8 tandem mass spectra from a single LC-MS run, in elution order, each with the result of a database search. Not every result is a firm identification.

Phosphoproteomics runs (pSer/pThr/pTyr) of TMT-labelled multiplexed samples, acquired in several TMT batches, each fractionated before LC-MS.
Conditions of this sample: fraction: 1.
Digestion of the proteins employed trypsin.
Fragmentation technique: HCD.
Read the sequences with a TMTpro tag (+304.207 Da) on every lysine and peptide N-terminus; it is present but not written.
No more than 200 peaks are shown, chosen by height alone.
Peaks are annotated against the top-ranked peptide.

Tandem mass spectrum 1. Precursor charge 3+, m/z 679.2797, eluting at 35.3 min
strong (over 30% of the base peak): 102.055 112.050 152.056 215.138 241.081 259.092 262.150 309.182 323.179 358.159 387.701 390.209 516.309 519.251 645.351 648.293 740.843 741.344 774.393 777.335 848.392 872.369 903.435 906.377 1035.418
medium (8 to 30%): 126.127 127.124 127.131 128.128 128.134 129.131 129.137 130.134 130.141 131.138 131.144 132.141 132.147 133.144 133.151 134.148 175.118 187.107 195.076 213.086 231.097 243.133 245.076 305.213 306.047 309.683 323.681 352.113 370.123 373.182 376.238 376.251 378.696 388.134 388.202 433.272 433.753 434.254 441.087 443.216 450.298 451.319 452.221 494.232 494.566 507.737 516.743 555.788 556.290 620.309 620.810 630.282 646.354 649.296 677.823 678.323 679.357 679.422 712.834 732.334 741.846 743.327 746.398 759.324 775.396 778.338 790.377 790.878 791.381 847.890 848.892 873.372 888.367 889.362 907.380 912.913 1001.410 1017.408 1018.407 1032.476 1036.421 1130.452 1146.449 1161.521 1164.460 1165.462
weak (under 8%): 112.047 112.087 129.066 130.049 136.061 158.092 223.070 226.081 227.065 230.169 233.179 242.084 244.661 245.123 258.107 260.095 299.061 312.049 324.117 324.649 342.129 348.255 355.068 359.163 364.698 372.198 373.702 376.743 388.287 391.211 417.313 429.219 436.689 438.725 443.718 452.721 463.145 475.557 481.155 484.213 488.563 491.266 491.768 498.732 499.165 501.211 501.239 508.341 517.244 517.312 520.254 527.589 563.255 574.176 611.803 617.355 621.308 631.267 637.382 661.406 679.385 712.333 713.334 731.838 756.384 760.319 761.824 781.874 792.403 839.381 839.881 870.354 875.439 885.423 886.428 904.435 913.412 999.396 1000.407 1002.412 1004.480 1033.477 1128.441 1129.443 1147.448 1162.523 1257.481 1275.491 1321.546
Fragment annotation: 175.12 y1+ | 262.15 y2+ | 390.21 y3+ | 519.25 y4+ | 648.29 y5+ | 324.65 y5++ | 777.34 y6+ | 906.38 y7+ | 1035.42 y8+ | 1164.46 y9+ | 376.25 b1+ | 433.27 b2+ | 743.33 b4+ | 872.37 b5+ | 1001.41 b6+ | 1130.45 b7+ | 158.09 y1-NH3+ | 245.12 y2-NH3+ | 372.20 y3-H2O+ | 373.18 y3-NH3+ | 501.24 y4-H2O+ | 630.28 y5-H2O+ | 631.27 y5-NH3+ | 759.32 y6-H2O+ | 888.37 y7-H2O+ | 1017.41 y8-H2O+ | 1146.45 y9-H2O+ | 1275.49 y10-H2O+ | 516.31 b3-H3PO4+ | 645.35 b4-H3PO4+ | 774.39 b5-H3PO4+ | 903.44 b6-H3PO4+ | 1032.48 b7-H3PO4+ | 1161.52 b8-H3PO4+ | 348.26 a1+ | 231.10 int. EE-CO | 241.08 int. EE-H2O | 258.11 int. EQ | 259.09 int. EE | 370.12 int. EEE-H2O | 388.13 int. EEE | 102.06 imm. E | 112.09 imm. R-NH3 | 305.21 whole tag | 126.13 reporter | 127.12 reporter | 127.13 reporter | 128.13 reporter | 128.13 reporter | 129.13 reporter | 129.14 reporter | 130.13 reporter | 130.14 reporter | 131.14 reporter | 131.14 reporter | 132.14 reporter | 132.15 reporter | 133.14 reporter | 133.15 reporter | 134.15 reporter | 242.08 int. EE-H2O 13C | 260.10 int. EE 13C | 391.21 y3+ 13C | 517.31 b3-H3PO4+ 13C | 520.25 y4+ 13C | 646.35 b4-H3PO4+ 13C | 649.30 y5+ 13C | 775.40 b5-H3PO4+ 13C | 778.34 y6+ 13C | 873.37 b5+ 13C | 889.36 y7-H2O+ 13C | 904.44 b6-H3PO4+ 13C | 907.38 y7+ 13C | 1002.41 b6+ 13C | 1018.41 y8-H2O+ 13C | 1033.48 b7-H3PO4+ 13C | 1036.42 y8+ 13C | 1147.45 y9-H2O+ 13C | 1162.52 b8-H3PO4+ 13C | 1165.46 y9+ 13C
Rank 1: AGT[Phospho]EEEEEEEEQSR (0.99)

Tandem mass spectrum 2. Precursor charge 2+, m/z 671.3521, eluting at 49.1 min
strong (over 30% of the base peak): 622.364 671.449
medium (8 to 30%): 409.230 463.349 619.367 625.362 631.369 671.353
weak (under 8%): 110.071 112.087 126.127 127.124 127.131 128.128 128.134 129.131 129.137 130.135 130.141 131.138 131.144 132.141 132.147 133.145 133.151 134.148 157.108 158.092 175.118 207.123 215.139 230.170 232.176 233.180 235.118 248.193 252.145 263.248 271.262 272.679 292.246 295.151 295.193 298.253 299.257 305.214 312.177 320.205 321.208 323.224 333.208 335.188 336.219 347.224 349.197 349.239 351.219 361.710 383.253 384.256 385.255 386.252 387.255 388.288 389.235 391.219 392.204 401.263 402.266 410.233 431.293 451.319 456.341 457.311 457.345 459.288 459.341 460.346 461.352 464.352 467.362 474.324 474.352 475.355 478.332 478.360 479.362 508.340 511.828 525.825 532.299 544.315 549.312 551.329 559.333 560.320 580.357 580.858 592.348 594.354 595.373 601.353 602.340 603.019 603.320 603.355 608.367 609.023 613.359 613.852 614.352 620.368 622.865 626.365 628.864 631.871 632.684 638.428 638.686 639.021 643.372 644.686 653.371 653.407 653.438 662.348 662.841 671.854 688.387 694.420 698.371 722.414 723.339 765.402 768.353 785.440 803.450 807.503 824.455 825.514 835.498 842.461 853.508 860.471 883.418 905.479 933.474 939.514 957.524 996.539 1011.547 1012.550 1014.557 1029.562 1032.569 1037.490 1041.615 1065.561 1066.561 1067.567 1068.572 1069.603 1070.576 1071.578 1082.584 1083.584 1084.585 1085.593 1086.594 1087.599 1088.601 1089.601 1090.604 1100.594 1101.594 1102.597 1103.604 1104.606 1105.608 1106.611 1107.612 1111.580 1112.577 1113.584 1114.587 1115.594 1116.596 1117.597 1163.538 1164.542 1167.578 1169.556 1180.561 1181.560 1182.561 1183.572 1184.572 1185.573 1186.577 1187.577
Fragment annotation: 175.12 y1+ | 312.18 y2+ | 409.23 y3+ | 619.37 y5+ | 883.42 y7+ | 402.27 b1+ | 459.29 b2+ | 723.34 b4+ | 933.47 b6+ | 1167.58 b8+ | 157.11 y1-H2O+ | 158.09 y1-NH3+ | 295.15 y2-NH3+ | 391.22 y3-H2O+ | 392.20 y3-NH3+ | 602.34 y5-NH3+ | 688.39 y6-H3PO4+ | 768.35 y6-H2O+ | 785.44 y7-H3PO4+ | 842.46 y8-H3PO4+ | 625.36 b4-H3PO4+ | 722.41 b5-H3PO4+ | 835.50 b6-H3PO4+ | 1069.60 b8-H3PO4+ | 431.29 a2+ | 905.48 a6+ | 622.36 precursor-H3PO4++ | 662.35 precursor-H2O++ | 662.84 precursor-NH3++ | 671.35 precursor++ | 207.12 int. PH-CO | 235.12 int. PH | 110.07 imm. H | 112.09 imm. R-NH3 | 305.21 whole tag | 126.13 reporter | 127.12 reporter | 127.13 reporter | 128.13 reporter | 128.13 reporter | 129.13 reporter | 129.14 reporter | 130.14 reporter | 130.14 reporter | 131.14 reporter | 131.14 reporter | 132.14 reporter | 132.15 reporter | 133.15 reporter | 133.15 reporter | 134.15 reporter | 410.23 y3+ 13C | 620.37 y5+ 13C | 622.87 precursor-H3PO4++ 13C | 626.37 b4-H3PO4+ 13C | 671.85 precursor++ 13C
Rank 1: PGPS[Phospho]PLPHR (0.99)

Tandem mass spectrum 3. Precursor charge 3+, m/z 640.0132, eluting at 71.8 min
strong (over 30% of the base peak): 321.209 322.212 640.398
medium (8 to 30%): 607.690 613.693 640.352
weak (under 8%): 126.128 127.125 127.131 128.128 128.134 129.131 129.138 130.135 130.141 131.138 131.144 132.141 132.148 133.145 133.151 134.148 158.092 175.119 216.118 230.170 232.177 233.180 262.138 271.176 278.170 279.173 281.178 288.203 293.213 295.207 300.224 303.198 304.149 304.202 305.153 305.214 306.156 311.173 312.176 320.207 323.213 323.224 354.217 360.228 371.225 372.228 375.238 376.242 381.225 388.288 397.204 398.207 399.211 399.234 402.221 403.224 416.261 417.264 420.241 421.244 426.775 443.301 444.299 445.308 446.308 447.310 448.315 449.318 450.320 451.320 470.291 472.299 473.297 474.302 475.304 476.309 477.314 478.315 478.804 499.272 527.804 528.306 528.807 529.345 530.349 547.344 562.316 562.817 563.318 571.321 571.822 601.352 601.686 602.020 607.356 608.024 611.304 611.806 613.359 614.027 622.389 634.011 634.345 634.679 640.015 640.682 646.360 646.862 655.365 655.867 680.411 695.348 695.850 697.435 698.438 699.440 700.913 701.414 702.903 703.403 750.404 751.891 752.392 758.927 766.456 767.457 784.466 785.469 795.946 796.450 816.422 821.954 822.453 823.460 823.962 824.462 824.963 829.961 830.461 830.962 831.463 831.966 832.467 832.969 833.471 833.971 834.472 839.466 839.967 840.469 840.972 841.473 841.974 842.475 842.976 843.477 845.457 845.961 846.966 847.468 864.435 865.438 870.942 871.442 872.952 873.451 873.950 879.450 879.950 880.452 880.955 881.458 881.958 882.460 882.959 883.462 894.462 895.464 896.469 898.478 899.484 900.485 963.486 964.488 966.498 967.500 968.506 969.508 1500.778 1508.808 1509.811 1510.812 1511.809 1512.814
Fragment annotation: 175.12 y1+ | 288.20 y2+ | 416.26 y3+ | 529.35 y4+ | 697.44 y6+ | 864.44 y7+ | 420.24 b1+ | 426.78 b2++ | 470.29 b3++ | 527.80 b4++ | 611.30 b5++ | 695.35 b7++ | 751.89 b8++ | 158.09 y1-NH3+ | 271.18 y2-NH3+ | 399.23 y3-NH3+ | 680.41 y6-NH3+ | 766.46 y7-H3PO4+ | 700.91 y10-H3PO4++ | 562.32 b5-H3PO4++ | 646.36 b7-H3PO4++ | 702.90 b8-H3PO4++ | 607.36 precursor-H3PO4+++ | 634.01 precursor-H2O+++ | 640.02 precursor+++ | 305.21 whole tag | 126.13 reporter | 127.13 reporter | 127.13 reporter | 128.13 reporter | 128.13 reporter | 129.13 reporter | 129.14 reporter | 130.14 reporter | 130.14 reporter | 131.14 reporter | 131.14 reporter | 132.14 reporter | 132.15 reporter | 133.15 reporter | 133.15 reporter | 134.15 reporter | 417.26 y3+ 13C | 421.24 b1+ 13C | 528.31 b4++ 13C | 528.81 b4++ 13C2 | 530.35 y4+ 13C | 562.82 b5-H3PO4++ 13C | 563.32 b5-H3PO4++ 13C2 | 611.81 b5++ 13C | 646.86 b7-H3PO4++ 13C | 695.85 b7++ 13C | 698.44 y6+ 13C | 699.44 y6+ 13C2 | 703.40 b8-H3PO4++ 13C | 767.46 y7-H3PO4+ 13C | 865.44 y7+ 13C
Rank 1: DKSDS[Phospho]PAIQLR (0.80)

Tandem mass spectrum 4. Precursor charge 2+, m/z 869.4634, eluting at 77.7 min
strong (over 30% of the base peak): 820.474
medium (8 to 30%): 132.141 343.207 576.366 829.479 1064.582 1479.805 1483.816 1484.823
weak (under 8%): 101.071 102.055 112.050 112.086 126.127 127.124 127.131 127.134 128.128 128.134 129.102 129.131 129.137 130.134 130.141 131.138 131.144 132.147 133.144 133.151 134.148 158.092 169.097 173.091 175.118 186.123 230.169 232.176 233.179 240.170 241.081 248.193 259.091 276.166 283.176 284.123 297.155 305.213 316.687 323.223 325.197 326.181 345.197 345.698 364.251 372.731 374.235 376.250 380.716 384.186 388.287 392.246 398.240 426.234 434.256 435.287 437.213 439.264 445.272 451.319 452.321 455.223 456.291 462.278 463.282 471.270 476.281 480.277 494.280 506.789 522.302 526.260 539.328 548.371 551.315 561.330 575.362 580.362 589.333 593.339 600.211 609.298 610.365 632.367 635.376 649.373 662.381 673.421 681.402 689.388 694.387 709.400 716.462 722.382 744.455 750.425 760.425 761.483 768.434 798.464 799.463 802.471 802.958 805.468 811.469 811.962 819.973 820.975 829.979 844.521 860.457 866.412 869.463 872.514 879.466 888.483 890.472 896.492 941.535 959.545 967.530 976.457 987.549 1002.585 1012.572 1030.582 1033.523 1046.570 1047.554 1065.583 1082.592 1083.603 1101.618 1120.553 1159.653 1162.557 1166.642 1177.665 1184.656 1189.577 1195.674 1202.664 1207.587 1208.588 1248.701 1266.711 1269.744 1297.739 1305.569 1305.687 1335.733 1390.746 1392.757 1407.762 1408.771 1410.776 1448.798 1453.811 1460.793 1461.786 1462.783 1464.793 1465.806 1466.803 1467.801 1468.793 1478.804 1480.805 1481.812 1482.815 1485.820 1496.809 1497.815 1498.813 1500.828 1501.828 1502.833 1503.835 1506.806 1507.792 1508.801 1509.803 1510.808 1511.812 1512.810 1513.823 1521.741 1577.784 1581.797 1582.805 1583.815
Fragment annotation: 175.12 y1+ | 343.21 y3+ | 456.29 y4+ | 866.41 y8+ | 1162.56 y11+ | 392.25 b1+ | 463.28 b2+ | 576.37 b3+ | 673.42 b4+ | 744.46 b5+ | 872.51 b6+ | 959.55 b7+ | 1030.58 b8+ | 1101.62 b9+ | 158.09 y1-NH3+ | 325.20 y3-H2O+ | 326.18 y3-NH3+ | 439.26 y4-NH3+ | 539.33 y5-H3PO4+ | 610.37 y6-H3PO4+ | 681.40 y7-H3PO4+ | 768.43 y8-H3PO4+ | 896.49 y9-H3PO4+ | 976.46 y9-H2O+ | 967.53 y10-H3PO4+ | 1064.58 y11-H3PO4+ | 1177.67 y12-H3PO4+ | 589.33 y12-H3PO4++ | 1248.70 y13-H3PO4+ | 445.27 b2-H2O+ | 941.54 b7-H2O+ | 1012.57 b8-H2O+ | 1184.66 b10-H3PO4+ | 1297.74 b11-H3PO4+ | 364.25 a1+ | 435.29 a2+ | 548.37 a3+ | 716.46 a5+ | 844.52 a6+ | 1002.59 a8+ | 820.47 precursor-H3PO4++ | 860.46 precursor-H2O++ | 869.46 precursor++ | 169.10 int. PA | 297.16 int. PAQ | 384.19 int. PAQS | 455.22 int. PAQSA | 526.26 int. PAQSAA | 101.07 imm. Q | 112.09 imm. R-NH3 | 305.21 whole tag | 126.13 reporter | 127.12 reporter | 127.13 reporter | 127.13 reporter | 128.13 reporter | 128.13 reporter | 129.13 reporter | 129.14 reporter | 130.13 reporter | 130.14 reporter | 131.14 reporter | 131.14 reporter | 132.14 reporter | 132.15 reporter | 133.14 reporter | 133.15 reporter | 134.15 reporter | 820.98 precursor-H3PO4++ 13C | 1065.58 y11-H3PO4+ 13C
Rank 1: SALPAQSAAT[Phospho]LPAR (0.99)

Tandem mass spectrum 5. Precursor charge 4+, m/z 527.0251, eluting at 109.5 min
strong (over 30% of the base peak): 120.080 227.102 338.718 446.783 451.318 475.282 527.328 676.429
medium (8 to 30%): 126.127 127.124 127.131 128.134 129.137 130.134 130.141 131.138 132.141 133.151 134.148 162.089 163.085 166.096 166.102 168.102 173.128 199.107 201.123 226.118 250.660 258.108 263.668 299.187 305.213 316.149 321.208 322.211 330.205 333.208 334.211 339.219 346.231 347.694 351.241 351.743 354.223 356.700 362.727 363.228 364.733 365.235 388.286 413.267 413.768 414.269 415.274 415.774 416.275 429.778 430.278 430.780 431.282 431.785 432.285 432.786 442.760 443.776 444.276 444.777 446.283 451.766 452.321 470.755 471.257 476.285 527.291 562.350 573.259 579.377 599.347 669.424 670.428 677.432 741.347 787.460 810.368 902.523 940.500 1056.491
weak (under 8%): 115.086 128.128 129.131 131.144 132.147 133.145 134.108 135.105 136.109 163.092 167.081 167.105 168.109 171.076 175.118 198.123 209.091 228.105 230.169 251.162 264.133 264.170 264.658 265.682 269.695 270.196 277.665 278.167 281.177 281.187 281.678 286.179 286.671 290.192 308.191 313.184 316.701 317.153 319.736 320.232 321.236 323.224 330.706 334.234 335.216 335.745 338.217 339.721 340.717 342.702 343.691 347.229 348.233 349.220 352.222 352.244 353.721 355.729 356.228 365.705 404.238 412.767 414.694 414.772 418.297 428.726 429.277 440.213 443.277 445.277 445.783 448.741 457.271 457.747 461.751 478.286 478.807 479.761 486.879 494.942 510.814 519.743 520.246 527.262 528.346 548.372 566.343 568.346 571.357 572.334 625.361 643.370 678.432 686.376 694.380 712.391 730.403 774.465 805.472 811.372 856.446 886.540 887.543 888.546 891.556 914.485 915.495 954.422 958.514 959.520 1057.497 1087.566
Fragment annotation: 451.32 y1+ | 579.38 y2+ | 290.19 y2++ | 676.43 y3+ | 338.72 y3++ | 805.47 y4+ | 902.52 y5+ | 451.77 y5++ | 573.26 b2+ | 741.35 b4+ | 1056.49 b7+ | 562.35 y2-NH3+ | 330.21 y3-NH3++ | 787.46 y4-H2O+ | 442.76 y5-H2O++ | 475.28 b2-H3PO4+ | 572.33 b3-H3PO4+ | 643.37 b4-H3PO4+ | 730.40 b5-H3PO4+ | 810.37 b5-H2O+ | 958.51 b7-H3PO4+ | 316.15 int. SLD | 120.08 imm. F | 305.21 whole tag | 126.13 reporter | 127.12 reporter | 127.13 reporter | 128.13 reporter | 128.13 reporter | 129.13 reporter | 129.14 reporter | 130.13 reporter | 130.14 reporter | 131.14 reporter | 131.14 reporter | 132.14 reporter | 132.15 reporter | 133.15 reporter | 133.15 reporter | 134.15 reporter | 317.15 int. SLD 13C | 330.71 y3-NH3++ 13C | 339.22 y3++ 13C | 339.72 y3++ 13C2 | 452.32 y1+ 13C | 476.29 b2-H3PO4+ 13C | 677.43 y3+ 13C | 678.43 y3+ 13C2 | 811.37 b5-H2O+ 13C | 959.52 b7-H3PO4+ 13C | 1057.50 b7+ 13C
Rank 1: TS[Phospho]PASLDFPEPQK (0.85); alternatively T[Phospho]SPASLDFPEPQK (0.15)

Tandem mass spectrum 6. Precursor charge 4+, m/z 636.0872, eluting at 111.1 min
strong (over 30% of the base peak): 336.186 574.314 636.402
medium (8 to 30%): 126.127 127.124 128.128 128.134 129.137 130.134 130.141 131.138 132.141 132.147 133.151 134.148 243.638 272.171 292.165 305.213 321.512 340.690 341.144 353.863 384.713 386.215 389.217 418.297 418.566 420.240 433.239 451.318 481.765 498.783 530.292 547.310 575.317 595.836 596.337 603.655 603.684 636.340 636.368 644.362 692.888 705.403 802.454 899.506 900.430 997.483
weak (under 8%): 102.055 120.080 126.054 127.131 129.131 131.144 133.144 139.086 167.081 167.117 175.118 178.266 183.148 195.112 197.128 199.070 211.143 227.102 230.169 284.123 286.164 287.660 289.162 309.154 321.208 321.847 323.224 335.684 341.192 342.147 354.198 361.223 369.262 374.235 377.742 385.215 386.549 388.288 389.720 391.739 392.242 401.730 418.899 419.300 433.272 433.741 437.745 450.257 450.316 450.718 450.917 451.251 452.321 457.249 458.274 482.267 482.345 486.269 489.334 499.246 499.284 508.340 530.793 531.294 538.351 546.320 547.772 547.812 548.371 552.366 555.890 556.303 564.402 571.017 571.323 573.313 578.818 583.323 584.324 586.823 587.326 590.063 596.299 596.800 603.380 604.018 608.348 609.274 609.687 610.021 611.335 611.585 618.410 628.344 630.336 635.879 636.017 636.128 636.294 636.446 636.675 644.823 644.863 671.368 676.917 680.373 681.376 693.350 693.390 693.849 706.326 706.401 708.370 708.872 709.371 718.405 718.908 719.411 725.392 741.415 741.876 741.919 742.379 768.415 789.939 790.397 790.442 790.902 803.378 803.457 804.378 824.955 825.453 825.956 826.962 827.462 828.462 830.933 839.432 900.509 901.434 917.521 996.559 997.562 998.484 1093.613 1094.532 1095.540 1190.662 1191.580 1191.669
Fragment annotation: 175.12 y1+ | 272.17 y2+ | 609.27 y5+ | 706.33 y6+ | 803.38 y7+ | 900.43 y8+ | 450.72 y8++ | 997.48 y9+ | 499.25 y9++ | 1094.53 y10+ | 547.77 y10++ | 1191.58 y11+ | 596.30 y11++ | 644.82 y12++ | 693.35 y13++ | 741.88 y14++ | 790.40 y15++ | 420.24 b1+ | 574.31 b3+ | 671.37 b4+ | 768.42 b5+ | 608.35 y6-H3PO4+ | 705.40 y7-H3PO4+ | 802.45 y8-H3PO4+ | 401.73 y8-H3PO4++ | 899.51 y9-H3PO4+ | 450.26 y9-H3PO4++ | 996.56 y10-H3PO4+ | 498.78 y10-H3PO4++ | 1093.61 y11-H3PO4+ | 547.31 y11-H3PO4++ | 1190.66 y12-H3PO4+ | 595.84 y12-H3PO4++ | 644.36 y13-H3PO4++ | 692.89 y14-H3PO4++ | 741.42 y15-H3PO4++ | 789.94 y16-H3PO4++ | 556.30 b3-H2O+ | 392.24 a1+ | 546.32 a3+ | 611.59 precursor-H3PO4++++ | 292.17 int. PPP | 389.22 int. PPPP | 486.27 int. PPPPP | 583.32 int. PPPPPP | 305.21 whole tag | 126.13 reporter | 127.12 reporter | 127.13 reporter | 128.13 reporter | 128.13 reporter | 129.13 reporter | 129.14 reporter | 130.13 reporter | 130.14 reporter | 131.14 reporter | 131.14 reporter | 132.14 reporter | 132.15 reporter | 133.14 reporter | 133.15 reporter | 134.15 reporter | 499.28 y10-H3PO4++ 13C | 547.81 y11-H3PO4++ 13C | 575.32 b3+ 13C | 584.32 int. PPPPPP 13C | 596.34 y12-H3PO4++ 13C | 596.80 y11++ 13C | 644.86 y13-H3PO4++ 13C | 693.39 y14-H3PO4++ 13C | 693.85 y13++ 13C | 706.40 y7-H3PO4+ 13C | 741.92 y15-H3PO4++ 13C | 742.38 y14++ 13C | 790.44 y16-H3PO4++ 13C | 790.90 y15++ 13C | 803.46 y8-H3PO4+ 13C | 804.38 y7+ 13C | 900.51 y9-H3PO4+ 13C | 901.43 y8+ 13C | 997.56 y10-H3PO4+ 13C | 998.48 y9+ 13C | 1095.54 y10+ 13C | 1191.67 y12-H3PO4+ 13C
Rank 1: DPGPPPPPPPPPPPPPPGLS[Phospho]PR (0.90)

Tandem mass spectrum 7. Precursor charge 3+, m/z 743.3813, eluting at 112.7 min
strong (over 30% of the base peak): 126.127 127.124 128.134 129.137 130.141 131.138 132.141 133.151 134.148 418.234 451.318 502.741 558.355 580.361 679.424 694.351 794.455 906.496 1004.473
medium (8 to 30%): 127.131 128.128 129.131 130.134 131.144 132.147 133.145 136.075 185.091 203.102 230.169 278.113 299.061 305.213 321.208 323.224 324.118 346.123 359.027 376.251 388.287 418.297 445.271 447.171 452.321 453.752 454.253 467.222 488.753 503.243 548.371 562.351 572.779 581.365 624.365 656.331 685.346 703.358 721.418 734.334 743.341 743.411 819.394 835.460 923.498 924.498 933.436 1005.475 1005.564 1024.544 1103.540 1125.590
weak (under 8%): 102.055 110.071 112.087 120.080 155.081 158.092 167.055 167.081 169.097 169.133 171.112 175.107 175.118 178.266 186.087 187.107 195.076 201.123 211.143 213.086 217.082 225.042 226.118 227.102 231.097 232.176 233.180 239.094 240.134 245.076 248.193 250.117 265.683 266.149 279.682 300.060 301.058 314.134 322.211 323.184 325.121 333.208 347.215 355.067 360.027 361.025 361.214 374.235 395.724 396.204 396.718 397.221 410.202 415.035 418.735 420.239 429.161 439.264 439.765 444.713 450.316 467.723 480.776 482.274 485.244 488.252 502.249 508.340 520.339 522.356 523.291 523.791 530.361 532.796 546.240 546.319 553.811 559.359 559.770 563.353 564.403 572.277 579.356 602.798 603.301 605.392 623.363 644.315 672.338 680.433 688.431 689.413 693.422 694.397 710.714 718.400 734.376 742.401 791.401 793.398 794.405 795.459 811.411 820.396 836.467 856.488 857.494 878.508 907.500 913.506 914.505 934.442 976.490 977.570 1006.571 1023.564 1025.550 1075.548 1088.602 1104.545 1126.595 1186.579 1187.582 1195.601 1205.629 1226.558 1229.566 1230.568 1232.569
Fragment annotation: 451.32 y1+ | 580.36 y2+ | 679.42 y3+ | 794.46 y4+ | 923.50 y5+ | 1024.54 y6+ | 1125.59 y7+ | 376.25 b1+ | 656.33 b3+ | 819.39 b4+ | 933.44 b5+ | 1004.47 b6+ | 1103.54 b7+ | 562.35 y2-H2O+ | 445.27 b2-H3PO4+ | 558.36 b3-H3PO4+ | 721.42 b4-H3PO4+ | 835.46 b5-H3PO4+ | 906.50 b6-H3PO4+ | 1005.56 b7-H3PO4+ | 1186.58 b8-H2O+ | 791.40 a4+ | 1075.55 a7+ | 710.71 precursor-H3PO4+++ | 158.09 int. NA-CO | 171.11 int. AV | 175.11 int. TT-CO | 185.09 int. TT-H2O | 186.09 int. NA | 201.12 int. VT | 203.10 int. TT | 213.09 int. TE-H2O | 217.08 int. ED-CO | 231.10 int. TE | 245.08 int. ED | 250.12 int. YN-CO | 278.11 int. YN | 346.12 int. TED | 447.17 int. TTED | 102.06 imm. E | 136.08 imm. Y | 305.21 whole tag | 126.13 reporter | 127.12 reporter | 127.13 reporter | 128.13 reporter | 128.13 reporter | 129.13 reporter | 129.14 reporter | 130.13 reporter | 130.14 reporter | 131.14 reporter | 131.14 reporter | 132.14 reporter | 132.15 reporter | 133.15 reporter | 133.15 reporter | 134.15 reporter | 452.32 y1+ 13C | 559.36 b3-H3PO4+ 13C | 563.35 y2-H2O+ 13C | 581.37 y2+ 13C | 680.43 y3+ 13C | 795.46 y4+ 13C | 820.40 b4+ 13C | 836.47 b5-H3PO4+ 13C | 907.50 b6-H3PO4+ 13C | 924.50 y5+ 13C | 934.44 b5+ 13C | 1005.48 b6+ 13C | 1006.57 b7-H3PO4+ 13C | 1025.55 y6+ 13C | 1104.55 b7+ 13C | 1126.60 y7+ 13C | 1187.58 b8-H2O+ 13C
Rank 1: AS[Phospho]LYNAVTTEDVEK (0.99)

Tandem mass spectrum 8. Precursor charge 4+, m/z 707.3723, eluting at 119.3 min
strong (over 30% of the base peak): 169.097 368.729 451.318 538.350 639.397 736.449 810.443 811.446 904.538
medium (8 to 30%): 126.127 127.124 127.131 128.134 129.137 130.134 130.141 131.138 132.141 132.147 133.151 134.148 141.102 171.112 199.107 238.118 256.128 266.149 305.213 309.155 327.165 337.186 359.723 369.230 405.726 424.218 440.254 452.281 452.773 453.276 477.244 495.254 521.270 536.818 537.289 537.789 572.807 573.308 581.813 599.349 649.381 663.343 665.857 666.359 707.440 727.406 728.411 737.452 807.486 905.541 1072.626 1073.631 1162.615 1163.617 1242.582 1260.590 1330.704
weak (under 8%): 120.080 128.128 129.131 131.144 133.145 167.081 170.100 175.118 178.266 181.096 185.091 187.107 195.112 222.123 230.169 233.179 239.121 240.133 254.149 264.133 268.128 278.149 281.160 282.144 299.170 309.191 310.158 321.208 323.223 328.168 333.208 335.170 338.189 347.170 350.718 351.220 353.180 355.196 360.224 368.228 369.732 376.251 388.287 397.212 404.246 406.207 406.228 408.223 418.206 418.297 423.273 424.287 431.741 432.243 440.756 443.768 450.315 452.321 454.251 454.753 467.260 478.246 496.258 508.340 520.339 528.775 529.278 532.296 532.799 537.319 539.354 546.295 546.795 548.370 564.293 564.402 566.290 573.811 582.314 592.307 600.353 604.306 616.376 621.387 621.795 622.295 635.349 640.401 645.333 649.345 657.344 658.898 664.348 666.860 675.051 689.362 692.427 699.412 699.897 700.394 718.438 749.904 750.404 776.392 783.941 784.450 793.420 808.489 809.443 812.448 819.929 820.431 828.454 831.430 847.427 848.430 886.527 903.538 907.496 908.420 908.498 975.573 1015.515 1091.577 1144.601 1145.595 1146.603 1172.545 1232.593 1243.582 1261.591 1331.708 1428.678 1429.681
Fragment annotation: 451.32 y1+ | 538.35 y2+ | 639.40 y3+ | 736.45 y4+ | 368.73 y4++ | 807.49 y5+ | 404.25 y5++ | 904.54 y6+ | 452.77 y6++ | 975.57 y7+ | 1072.63 y8+ | 536.82 y8++ | 699.90 y12++ | 783.94 y14++ | 452.28 b1+ | 599.35 b2+ | 727.41 b3+ | 908.42 b4+ | 1260.59 b8+ | 1428.68 b10+ | 520.34 y2-H2O+ | 621.39 y3-H2O+ | 718.44 y4-H2O+ | 359.72 y4-H2O++ | 886.53 y6-H2O+ | 443.77 y6-H2O++ | 810.44 b4-H3PO4+ | 907.50 b5-H3PO4+ | 1091.58 b7-H3PO4+ | 1162.62 b8-H3PO4+ | 1242.58 b8-H2O+ | 1330.70 b10-H3PO4+ | 424.29 a1+ | 699.41 a3+ | 1232.59 a8+ | 141.10 int. AP-CO | 167.08 int. PS-H2O | 169.10 int. AP | 171.11 int. PT-CO | 181.10 int. PT-H2O | 185.09 int. PS | 195.11 int. PP | 199.11 int. PT | 238.12 int. PSA-H2O | 240.13 int. APA | 256.13 int. PSA | 264.13 int. PPS-H2O | 266.15 int. PAP | 282.14 int. PPS | 327.17 int. SAPA | 337.19 int. APAP | 353.18 int. PPSA | 424.22 int. PSAPA | 495.25 int. PAPASA | 521.27 int. PPSAPA | 120.08 imm. F | 305.21 whole tag | 126.13 reporter | 127.12 reporter | 127.13 reporter | 128.13 reporter | 128.13 reporter | 129.13 reporter | 129.14 reporter | 130.13 reporter | 130.14 reporter | 131.14 reporter | 131.14 reporter | 132.14 reporter | 132.15 reporter | 133.15 reporter | 133.15 reporter | 134.15 reporter | 170.10 int. AP 13C | 239.12 int. PSA-H2O 13C | 328.17 int. SAPA 13C | 338.19 int. APAP 13C | 360.22 y4-H2O++ 13C | 369.23 y4++ 13C | 369.73 y4++ 13C2 | 452.32 y1+ 13C | 453.28 y6++ 13C | 496.26 int. PAPASA 13C | 537.32 y8++ 13C | 539.35 y2+ 13C | 600.35 b2+ 13C | 640.40 y3+ 13C | 700.39 y12++ 13C | 728.41 b3+ 13C | 737.45 y4+ 13C | 808.49 y5+ 13C | 811.45 b4-H3PO4+ 13C | 812.45 b4-H3PO4+ 13C2 | 905.54 y6+ 13C | 908.50 b5-H3PO4+ 13C | 1073.63 y8+ 13C | 1163.62 b8-H3PO4+ 13C | 1243.58 b8-H2O+ 13C | 1261.59 b8+ 13C | 1331.71 b10-H3PO4+ 13C | 1429.68 b10+ 13C
Rank 1: FFQT[Phospho]PPSAPAPASAPAPAPTSK (0.99)